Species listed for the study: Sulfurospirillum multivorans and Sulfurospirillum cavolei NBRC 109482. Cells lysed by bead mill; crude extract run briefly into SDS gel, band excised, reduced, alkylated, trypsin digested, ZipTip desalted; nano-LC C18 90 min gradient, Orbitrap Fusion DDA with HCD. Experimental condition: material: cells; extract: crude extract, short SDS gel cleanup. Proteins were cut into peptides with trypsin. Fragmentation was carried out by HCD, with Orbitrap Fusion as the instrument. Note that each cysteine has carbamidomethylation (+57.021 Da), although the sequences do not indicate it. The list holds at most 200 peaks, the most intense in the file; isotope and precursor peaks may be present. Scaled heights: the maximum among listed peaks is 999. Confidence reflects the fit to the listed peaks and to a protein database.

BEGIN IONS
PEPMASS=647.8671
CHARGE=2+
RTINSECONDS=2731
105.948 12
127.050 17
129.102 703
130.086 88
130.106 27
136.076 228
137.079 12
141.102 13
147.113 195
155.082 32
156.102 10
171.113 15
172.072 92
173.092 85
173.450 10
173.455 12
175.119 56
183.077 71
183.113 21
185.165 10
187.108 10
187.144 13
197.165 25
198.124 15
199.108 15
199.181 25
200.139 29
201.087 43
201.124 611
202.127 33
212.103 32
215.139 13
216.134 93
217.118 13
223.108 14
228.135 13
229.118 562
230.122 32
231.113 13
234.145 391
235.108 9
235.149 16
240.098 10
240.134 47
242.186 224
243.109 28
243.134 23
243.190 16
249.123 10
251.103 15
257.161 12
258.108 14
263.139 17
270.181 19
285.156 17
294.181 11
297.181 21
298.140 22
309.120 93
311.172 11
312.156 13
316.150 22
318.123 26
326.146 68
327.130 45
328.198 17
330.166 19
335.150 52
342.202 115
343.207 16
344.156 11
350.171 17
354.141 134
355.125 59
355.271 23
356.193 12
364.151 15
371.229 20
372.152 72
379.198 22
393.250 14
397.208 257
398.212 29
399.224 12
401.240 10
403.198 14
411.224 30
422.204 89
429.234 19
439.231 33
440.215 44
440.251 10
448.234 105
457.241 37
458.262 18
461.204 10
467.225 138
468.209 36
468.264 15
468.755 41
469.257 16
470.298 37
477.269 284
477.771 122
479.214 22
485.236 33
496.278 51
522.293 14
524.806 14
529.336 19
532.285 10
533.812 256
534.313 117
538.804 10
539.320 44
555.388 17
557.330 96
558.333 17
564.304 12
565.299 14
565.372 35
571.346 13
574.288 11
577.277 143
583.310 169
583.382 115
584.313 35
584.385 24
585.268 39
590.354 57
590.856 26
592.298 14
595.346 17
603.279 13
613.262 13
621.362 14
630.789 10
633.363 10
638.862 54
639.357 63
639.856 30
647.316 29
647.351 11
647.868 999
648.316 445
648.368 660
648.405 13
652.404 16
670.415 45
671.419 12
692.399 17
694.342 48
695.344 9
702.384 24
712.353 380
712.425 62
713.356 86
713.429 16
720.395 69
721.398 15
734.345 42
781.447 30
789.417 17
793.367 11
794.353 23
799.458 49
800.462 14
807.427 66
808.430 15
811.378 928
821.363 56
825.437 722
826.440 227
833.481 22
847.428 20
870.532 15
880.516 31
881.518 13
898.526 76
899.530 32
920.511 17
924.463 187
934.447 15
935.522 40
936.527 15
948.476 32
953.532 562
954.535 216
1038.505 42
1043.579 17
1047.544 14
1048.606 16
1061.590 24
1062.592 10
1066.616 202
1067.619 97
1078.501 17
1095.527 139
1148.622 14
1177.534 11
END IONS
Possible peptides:
#1 DIIKIESVYSK [99%]
Elemental formula: C59H99N13O19
Matched intensity: 68%
Protein match: Carboxy-terminal-processing protease (prc2, A0AA86DYI4)
Protein positions: 184-194
Organism: Sulfurospirillum multivorans
Residues whose order the peaks leave open: none
Assigned peaks:
| m/z | ion |
|---|---|
| 647.868 | precursor++ |
| 825.437 | y7 |
| 129.102 | y1-H2O |
| 648.368 | precursor++ isotope |
| 201.124 | a2 |
| 229.118 | b2 |
| 953.532 | y8 |
| 234.145 | y2 |
| 712.353 | y6 |
| 477.269 | y8++ |
| 397.208 | y3 |
| 533.812 | y9++ |
| 136.076 | imm. Y |
| 826.440 | y7 isotope |
| 242.186 | IK internal |
| 954.535 | y8 isotope |
| 1066.616 | y9 |
| 147.113 | y1 |
| 583.310 | y5 |
| 477.771 | y8++ isotope |
| 534.313 | y9++ isotope |
| 342.202 | b3 |
| 583.382 | b5 |
| 1067.619 | y9 isotope |
| 216.134 | y2-H2O |
| 130.086 | y1-NH3 |
| 713.356 | y6 isotope |
| 898.526 | b8 |
| 807.427 | y7-H2O |
| 639.357 | precursor-NH3++ |
| 712.425 | b6 |
| 590.354 | y10++ |
| 638.862 | precursor-H2O++ |
| 496.278 | y4 |
| 799.458 | b7 |
| 694.342 | y6-H2O |
| 468.755 | y8-NH3++ |
| 935.522 | y8-H2O |
| 470.298 | b4 |
| 584.313 | y5 isotope |
| 565.372 | b5-H2O |
| 202.127 | a2 isotope |
| 230.122 | b2 isotope |
| 899.530 | b8 isotope |
| 880.516 | b8-H2O |
| 781.447 | b7-H2O |
| 639.856 | precursor-NH3++ isotope |
| 398.212 | y3 isotope |
| 130.106 | y1-H2O isotope |
| 590.856 | y10++ isotope |
| 584.385 | b5 isotope |
| 1061.590 | b9 |
| 355.271 | IIK internal |
| 243.134 | IE internal |
| 298.140 | ESV-H2O internal |
| 379.198 | y3-H2O |
| 316.150 | ESV internal |
| 479.214 | ESVY internal |
| 371.229 | KIE internal |
| 330.166 | IES internal |
| 429.234 | IESV internal |
| 458.262 | KIES internal |
| 350.171 | SVY internal |
| 555.388 | a5 |
| 1043.579 | b9-H2O |
| 263.139 | VY internal |
| 713.429 | b6 isotope |
| 235.149 | y2 isotope |
| 243.190 | IK internal isotope |
| 1048.606 | y9-H2O |
| 343.207 | b3 isotope |
| 469.257 | y8-NH3++ isotope |
| 251.103 | YS internal |
| 870.532 | a8 |
| 468.264 | y8-H2O++ |
| 808.430 | y7-H2O isotope |
| 936.527 | y8-H2O isotope |
| 223.108 | YS-CO internal |
| 524.806 | y9-H2O++ |
| 800.462 | b7 isotope |
| 565.299 | y5-H2O |
| 522.293 | b9-H2O++ |
| 1148.622 | b10 |
| 312.156 | IES-H2O internal |
| 217.118 | y2-NH3 |
| 215.139 | IE-CO internal |
| 881.518 | b8-H2O isotope |
| 137.079 | imm. Y isotope |
| 1062.592 | b9 isotope |
| 187.108 | SV internal |
| 695.344 | y6-H2O isotope |